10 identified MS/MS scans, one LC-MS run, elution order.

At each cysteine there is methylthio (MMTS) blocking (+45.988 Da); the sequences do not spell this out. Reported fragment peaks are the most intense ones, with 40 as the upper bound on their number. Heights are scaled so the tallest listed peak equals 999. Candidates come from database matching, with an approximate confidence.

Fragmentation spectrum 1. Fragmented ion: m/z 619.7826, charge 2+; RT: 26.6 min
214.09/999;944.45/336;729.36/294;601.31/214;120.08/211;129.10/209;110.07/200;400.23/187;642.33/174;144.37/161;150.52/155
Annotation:
immonium F: 120.08
y3: 400.23
y5: 642.33
y6: 729.36
y8: 944.45
Leading candidate: FM[+15.9949]NTSQNPQR (strong)
Modified residues: oxidation on M2
Molecular formula: C50H79N17O18S
Bond coverage: 4 of 9
Residues whose order the peaks leave open: F1-M2, N3-T4, Q6-N7, P8-R10

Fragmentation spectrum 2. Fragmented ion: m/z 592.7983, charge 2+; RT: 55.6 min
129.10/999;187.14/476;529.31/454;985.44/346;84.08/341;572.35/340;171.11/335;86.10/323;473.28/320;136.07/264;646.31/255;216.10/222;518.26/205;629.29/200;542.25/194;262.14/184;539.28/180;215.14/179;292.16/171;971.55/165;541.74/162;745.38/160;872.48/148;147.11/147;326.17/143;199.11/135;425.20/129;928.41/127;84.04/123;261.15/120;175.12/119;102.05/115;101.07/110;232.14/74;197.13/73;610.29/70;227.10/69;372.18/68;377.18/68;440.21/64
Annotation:
a1: 84.04
immonium K-NH3: 84.08
immonium L/I: 86.10
immonium Q: 101.07
immonium E: 102.05
y1-H2O: 129.10
y1: 147.11
a2: 197.13
y2: 261.15
b3: 326.17
y3-NH3: 372.18
b4: 440.21
y4: 518.26
b5: 539.28
y5-NH3: 629.29
y5: 646.31
y6: 745.38
Leading candidate: [-17.0265]-QLTNVQEQNK (very strong)
Modified residues: cyclisation to pyroglutamate on the N-terminus
Molecular formula: C49H81N15O19
Bond coverage: 6 of 9
Residues whose order the peaks leave open: Q1-T3, E7-Q8

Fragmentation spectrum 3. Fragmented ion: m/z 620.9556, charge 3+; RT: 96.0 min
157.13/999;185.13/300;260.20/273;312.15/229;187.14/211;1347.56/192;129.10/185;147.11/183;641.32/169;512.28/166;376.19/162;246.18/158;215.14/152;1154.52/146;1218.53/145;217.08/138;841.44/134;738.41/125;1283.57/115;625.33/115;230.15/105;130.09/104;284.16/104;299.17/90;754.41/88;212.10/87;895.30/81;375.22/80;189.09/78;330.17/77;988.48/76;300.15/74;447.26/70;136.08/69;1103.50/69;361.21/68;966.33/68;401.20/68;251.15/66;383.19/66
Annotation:
y1-H2O: 129.10
y1-NH3: 130.09
y1: 147.11
a2: 157.13
b2: 185.13
TI-CO internal: 187.14
DT-CO internal: 189.09
TI internal: 215.14
DT internal: 217.08
y2: 260.20
b3: 300.15
LDT-H2O internal: 312.15
LDT internal: 330.17
y3: 375.22
b4-H2O: 383.19
b4: 401.20
y4: 512.28
y5: 641.32
y6: 754.41
y7: 841.44
y8: 988.48
y9: 1103.50
y10-CH4SO: 1154.52
y10: 1218.53
y11-CH4SO: 1283.57
y11: 1347.56
Leading candidate: ALDTIEDDM[+15.9949]SIEHDLK (very strong)
Modified residues: oxidation on M9
Molecular formula: C77H125N19O32S
Bond coverage: 14 of 15
Residues whose order the peaks leave open: A1-L2

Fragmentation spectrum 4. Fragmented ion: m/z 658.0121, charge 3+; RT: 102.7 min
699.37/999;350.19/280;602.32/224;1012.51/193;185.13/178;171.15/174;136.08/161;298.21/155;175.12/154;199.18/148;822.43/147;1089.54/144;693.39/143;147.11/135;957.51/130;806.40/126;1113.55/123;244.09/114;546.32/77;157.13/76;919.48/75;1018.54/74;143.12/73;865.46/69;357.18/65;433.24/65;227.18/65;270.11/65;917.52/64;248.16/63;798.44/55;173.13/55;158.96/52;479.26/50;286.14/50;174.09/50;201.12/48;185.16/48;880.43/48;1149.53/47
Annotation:
a2: 157.13
LS-CO internal: 173.13
y1: 175.12
b2: 185.13
LL-CO internal: 199.18
LS internal: 201.12
LL internal: 227.18
b3: 298.21
y7 2+: 350.19
PSAT internal: 357.18
y6: 602.32
y7: 699.37
y8: 798.44
Leading candidate: ALLSNASQLEM[+15.9949]VPPSATAR (strong)
Modified residues: oxidation on M11
Molecular formula: C83H142N24O29S
Bond coverage: 6 of 18
Residues whose order the peaks leave open: A1-L2, S4-M11, P14-A18

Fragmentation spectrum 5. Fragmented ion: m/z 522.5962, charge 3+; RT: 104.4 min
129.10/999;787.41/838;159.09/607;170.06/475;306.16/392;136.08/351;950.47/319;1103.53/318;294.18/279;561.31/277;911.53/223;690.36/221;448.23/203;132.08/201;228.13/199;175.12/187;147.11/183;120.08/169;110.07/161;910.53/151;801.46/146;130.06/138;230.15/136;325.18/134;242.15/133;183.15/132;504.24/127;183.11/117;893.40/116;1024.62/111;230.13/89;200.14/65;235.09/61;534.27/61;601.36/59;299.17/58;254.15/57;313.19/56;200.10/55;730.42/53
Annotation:
immonium Y: 136.08
immonium W: 159.09
y1: 175.12
a2: 230.13
y3: 448.23
y4: 561.31
y5: 690.36
y6: 787.41
y7: 950.47
Leading candidate: WAETKYPEIWSR (very strong)
Modified residues: none
Molecular formula: C74H104N18O20
Bond coverage: 6 of 11
Residues whose order the peaks leave open: W1-K5, W10-S11

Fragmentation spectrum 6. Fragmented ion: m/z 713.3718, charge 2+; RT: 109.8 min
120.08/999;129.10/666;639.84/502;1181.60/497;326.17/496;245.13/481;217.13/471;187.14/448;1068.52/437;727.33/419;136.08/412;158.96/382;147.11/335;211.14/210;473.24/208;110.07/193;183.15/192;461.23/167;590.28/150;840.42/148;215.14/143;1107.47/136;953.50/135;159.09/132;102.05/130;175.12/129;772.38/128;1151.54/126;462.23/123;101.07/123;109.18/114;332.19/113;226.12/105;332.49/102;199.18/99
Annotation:
immonium Q: 101.07
immonium E: 102.05
immonium H: 110.07
immonium F: 120.08
y1-H2O: 129.10
y1: 147.11
PL-CO internal: 183.15
PL internal: 211.14
a2: 217.13
b2: 245.13
PLD internal: 326.17
y3: 332.19
y4: 461.23
b4: 473.24
y5: 590.28
y11 2+: 639.84
y6: 727.33
y7: 840.42
y8: 953.50
y9: 1068.52
y10: 1181.60
Leading candidate: FPLDLIHEEGQK (very strong)
Modified residues: none
Molecular formula: C65H100N16O20
Bond coverage: 10 of 11
Residues whose order the peaks leave open: G10-Q11

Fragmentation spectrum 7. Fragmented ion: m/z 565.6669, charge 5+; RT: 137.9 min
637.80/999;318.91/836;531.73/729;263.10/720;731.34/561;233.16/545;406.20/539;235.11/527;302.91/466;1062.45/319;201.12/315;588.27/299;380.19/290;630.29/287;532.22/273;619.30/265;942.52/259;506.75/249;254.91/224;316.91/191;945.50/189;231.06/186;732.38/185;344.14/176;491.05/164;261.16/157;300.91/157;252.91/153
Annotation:
DID internal: 344.14
y4: 406.20
b9 2+: 506.75
y10 2+: 531.73
y11 2+: 588.27
y6: 630.29
b11 2+: 637.80
y7: 731.34
y10: 1062.45
Leading candidate: RKPGEDDTLFDIDFLDDTTSHSGSR (strong)
Modified residues: none
Molecular formula: C119H182N34O46
Bond coverage: 7 of 24
Residues whose order the peaks leave open: R1-L9, F10-D11, I12-F14, D16-T18, S20-H21, S22-R25

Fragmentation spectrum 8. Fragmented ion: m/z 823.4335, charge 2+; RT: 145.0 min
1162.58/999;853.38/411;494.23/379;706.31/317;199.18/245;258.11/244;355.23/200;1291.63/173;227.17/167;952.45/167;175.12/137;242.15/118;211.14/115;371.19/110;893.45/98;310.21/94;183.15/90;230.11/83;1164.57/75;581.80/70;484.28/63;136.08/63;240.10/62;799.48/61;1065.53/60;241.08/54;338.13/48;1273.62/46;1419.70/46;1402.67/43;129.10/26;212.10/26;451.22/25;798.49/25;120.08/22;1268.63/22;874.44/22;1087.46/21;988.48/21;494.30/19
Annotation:
immonium F: 120.08
y1: 175.12
PL-CO internal: 183.15
a2: 199.18
PL internal: 211.14
b2: 227.17
QE-CO internal: 230.11
QE-H2O internal: 240.10
LQ internal: 242.15
QE internal: 258.11
PLV internal: 310.21
b3: 355.23
LQE internal: 371.19
b4: 484.28
y4: 494.23
y10 2+: 581.80
y6: 706.31
y7: 853.38
y8: 952.45
y9: 1065.53
y10: 1162.58
y11-H2O: 1273.62
y11: 1291.63
y12-NH3: 1402.67
y12: 1419.70
Leading candidate: ILQEPLVFPDGFDR (very strong)
Modified residues: none
Molecular formula: C77H116N18O22
Bond coverage: 9 of 13
Residues whose order the peaks leave open: P9-D10, G11-D13

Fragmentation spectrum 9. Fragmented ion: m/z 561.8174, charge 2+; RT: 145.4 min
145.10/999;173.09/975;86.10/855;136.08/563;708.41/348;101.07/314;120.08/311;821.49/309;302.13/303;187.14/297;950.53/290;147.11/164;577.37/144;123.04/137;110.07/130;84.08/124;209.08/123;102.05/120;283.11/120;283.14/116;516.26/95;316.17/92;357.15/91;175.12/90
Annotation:
immonium K-NH3: 84.08
immonium L/I: 86.10
immonium E: 102.05
immonium F: 120.08
a2: 145.10
y1: 147.11
b2: 173.09
b3: 302.13
y5: 577.37
y6: 708.41
y7: 821.49
y8: 950.53
Leading candidate: TAEIMALFVK (very strong)
Modified residues: none
Molecular formula: C52H87N11O14S
Bond coverage: 5 of 9
Residues whose order the peaks leave open: T1-A2, A6-V9

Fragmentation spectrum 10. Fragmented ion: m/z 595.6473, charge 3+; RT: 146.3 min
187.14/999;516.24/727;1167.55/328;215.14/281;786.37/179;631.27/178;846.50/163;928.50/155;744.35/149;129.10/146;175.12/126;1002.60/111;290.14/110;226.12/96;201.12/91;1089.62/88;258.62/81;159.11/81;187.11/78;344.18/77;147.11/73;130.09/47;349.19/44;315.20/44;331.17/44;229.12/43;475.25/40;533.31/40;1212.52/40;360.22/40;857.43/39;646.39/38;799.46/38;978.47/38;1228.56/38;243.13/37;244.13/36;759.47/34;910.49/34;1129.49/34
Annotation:
y1: 175.12
y4 2+: 258.62
y2: 290.14
y4: 516.24
y5: 631.27
y6: 744.35
b7: 799.46
y7: 857.43
b8-H2O: 910.49
b8: 928.50
Leading candidate: EKVISLEEILDPEDR (very strong)
Modified residues: none
Molecular formula: C77H129N19O29
Bond coverage: 7 of 14
Residues whose order the peaks leave open: E1-E7, P12-E13

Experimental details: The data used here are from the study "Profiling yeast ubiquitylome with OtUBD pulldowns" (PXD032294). Taxonomy: Saccharomyces cerevisiae. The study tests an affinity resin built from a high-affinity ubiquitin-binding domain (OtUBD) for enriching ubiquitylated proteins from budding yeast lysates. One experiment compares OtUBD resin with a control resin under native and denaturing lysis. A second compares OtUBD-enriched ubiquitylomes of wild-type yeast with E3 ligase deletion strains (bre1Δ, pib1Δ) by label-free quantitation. Yeast grown in YPD to mid-log phase and lysed by cryogrinding with NEM. Lysate was native or urea-denatured, then pulled down with OtUBD or control resin and eluted with glycine pH 2.5. Proteins were MMTS-alkylated, trypsin-digested and analysed by LC-MS/MS on a Q Exactive. The digest was prepared with trypsin. Data were collected on Q Exactive.